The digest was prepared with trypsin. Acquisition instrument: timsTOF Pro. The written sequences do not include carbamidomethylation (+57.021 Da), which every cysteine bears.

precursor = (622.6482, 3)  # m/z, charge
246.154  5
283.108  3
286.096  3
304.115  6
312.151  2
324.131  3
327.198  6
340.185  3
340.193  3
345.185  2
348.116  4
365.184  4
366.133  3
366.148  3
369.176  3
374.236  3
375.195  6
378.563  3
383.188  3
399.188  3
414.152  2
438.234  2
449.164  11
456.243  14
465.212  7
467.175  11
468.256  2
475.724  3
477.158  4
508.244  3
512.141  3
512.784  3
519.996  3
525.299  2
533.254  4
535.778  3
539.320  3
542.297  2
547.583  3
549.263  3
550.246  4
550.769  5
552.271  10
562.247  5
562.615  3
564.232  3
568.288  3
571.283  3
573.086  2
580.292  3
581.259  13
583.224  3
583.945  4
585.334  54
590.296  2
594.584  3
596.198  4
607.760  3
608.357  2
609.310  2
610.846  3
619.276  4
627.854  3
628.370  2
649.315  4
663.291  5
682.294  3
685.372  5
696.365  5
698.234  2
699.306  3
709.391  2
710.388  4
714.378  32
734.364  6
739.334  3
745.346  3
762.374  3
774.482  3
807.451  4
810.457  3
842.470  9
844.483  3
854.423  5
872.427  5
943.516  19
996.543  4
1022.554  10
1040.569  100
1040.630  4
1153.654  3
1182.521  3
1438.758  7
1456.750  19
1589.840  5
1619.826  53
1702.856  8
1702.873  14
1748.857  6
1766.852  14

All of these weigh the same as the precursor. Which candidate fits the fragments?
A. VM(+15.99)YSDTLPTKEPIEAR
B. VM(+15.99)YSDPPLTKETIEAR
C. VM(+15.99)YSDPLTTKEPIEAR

Option A. Matched b and y ions: 13 for A, 7 for B and 11 for C.

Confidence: near certain
Ion assignments: 246.154 y(2), 304.115 internal SDT, 340.185 internal EPI, 375.195 y(3), 456.243 internal PTKE, 467.175 internal YSDT, 585.334 y(5), 627.854 y(11)^2, 685.372 y(12)^2, 696.365 y(6)-H2O, 714.378 y(6), 842.470 y(7), 943.516 y(8), 1022.554 y(9)-H2O, 1040.569 y(9), 1153.654 y(10), 1438.758 y(13)-H2O, 1456.750 y(13), 1619.826 y(14), 1702.856 y(15)-CH4SO, 1748.857 y(15)-H2O, 1766.852 y(15)